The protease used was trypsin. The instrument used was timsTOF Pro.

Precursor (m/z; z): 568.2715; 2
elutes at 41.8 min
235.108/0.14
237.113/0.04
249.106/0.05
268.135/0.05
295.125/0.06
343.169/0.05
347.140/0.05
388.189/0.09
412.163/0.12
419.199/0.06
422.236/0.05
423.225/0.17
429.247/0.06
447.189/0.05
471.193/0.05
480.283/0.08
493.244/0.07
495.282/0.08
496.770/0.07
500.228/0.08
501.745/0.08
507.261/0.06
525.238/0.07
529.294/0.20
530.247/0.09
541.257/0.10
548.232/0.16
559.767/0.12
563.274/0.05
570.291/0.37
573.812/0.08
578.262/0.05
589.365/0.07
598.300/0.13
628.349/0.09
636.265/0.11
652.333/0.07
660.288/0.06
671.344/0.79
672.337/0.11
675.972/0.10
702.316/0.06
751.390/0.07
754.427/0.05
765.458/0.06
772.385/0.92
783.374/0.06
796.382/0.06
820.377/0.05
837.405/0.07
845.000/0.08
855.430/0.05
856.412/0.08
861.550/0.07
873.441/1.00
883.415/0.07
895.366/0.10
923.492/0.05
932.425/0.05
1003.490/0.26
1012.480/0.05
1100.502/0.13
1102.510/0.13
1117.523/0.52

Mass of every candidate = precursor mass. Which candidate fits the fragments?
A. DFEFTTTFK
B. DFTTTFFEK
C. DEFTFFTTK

Answer: B

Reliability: very high, 99%
Fragment ions: a2 235.11, y3 423.23, b4-H2O 447.19, y8-H2O²⁺ 501.75, TFFE internal 525.24, b5-H2O 548.23, y4 570.29, y5 671.34, y6 772.39, y7-H2O 855.43, y7-NH3 856.41, y7 873.44, y8-NH3 1003.49